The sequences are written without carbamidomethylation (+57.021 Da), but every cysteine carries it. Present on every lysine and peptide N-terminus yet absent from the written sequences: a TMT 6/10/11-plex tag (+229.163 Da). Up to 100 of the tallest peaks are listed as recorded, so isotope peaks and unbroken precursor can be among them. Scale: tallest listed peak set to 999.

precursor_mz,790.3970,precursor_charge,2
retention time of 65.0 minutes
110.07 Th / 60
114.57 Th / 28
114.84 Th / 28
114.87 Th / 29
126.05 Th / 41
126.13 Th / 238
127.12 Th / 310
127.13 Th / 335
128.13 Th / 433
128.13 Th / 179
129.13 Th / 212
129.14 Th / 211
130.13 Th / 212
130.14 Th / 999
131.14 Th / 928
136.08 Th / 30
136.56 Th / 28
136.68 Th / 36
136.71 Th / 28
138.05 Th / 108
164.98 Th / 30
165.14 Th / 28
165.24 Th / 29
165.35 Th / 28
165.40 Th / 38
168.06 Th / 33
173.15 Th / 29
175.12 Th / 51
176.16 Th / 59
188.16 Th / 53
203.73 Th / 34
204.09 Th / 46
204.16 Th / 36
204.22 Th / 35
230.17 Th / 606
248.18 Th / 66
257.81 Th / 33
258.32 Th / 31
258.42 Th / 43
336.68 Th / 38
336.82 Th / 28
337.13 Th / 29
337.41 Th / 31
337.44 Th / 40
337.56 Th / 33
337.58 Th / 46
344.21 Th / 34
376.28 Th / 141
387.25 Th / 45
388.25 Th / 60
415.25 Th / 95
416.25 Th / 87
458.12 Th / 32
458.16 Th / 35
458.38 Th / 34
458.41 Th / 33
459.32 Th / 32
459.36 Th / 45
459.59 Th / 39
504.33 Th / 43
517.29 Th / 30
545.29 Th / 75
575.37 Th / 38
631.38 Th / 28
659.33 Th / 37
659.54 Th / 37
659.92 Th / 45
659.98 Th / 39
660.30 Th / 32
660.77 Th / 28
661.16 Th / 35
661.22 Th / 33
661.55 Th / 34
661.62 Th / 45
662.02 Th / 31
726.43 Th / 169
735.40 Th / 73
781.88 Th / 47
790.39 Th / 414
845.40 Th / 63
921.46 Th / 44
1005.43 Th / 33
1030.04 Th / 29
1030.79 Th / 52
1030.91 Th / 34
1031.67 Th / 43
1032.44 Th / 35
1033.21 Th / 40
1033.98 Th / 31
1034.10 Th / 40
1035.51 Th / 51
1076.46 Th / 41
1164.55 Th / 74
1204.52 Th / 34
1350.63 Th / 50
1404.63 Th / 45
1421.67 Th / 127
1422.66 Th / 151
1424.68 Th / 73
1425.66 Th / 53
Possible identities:
  WENGECAQK [very high]
Mods: only the fixed ones
Calculated monoisotopic mass: 1578.7866 Da
Mass error: -4.5 ppm
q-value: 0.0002
Source protein: Beta-lactoglobulin (LGB, P02754)
Location: 77-85
Residues whose order the peaks leave open: G4-E5
Explained peaks:
126.13	reporter ion
127.12	reporter ion
127.13	reporter ion
128.13	reporter ion
128.13	reporter ion
129.13	reporter ion
129.14	reporter ion
130.13	reporter ion
130.14	reporter ion
131.14	reporter ion
230.17	tag ion
376.28	y1
388.25	a1
504.33	y2
517.29	a2
545.29	b2
575.37	y3
659.33	b3
735.40	y4
781.88	precursor-NH3(2+)
790.39	precursor(2+)
845.40	b5
921.46	y6
1005.43	b6
1035.51	y7
1076.46	b7
1164.55	y8
1204.52	b8

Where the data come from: The origin of the sample is Mus musculus. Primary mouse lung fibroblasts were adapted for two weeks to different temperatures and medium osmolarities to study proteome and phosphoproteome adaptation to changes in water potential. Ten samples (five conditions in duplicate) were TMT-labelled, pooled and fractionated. Recorded for this sample: material: primary lung fibroblasts; tmt channels: control, hypoosmotic, hyperosmotic, low temperature, high temperature (duplicates) mixed in one run. The digesting enzyme was trypsin. Tandem mass spectra were obtained on Q Exactive by means of HCD fragmentation.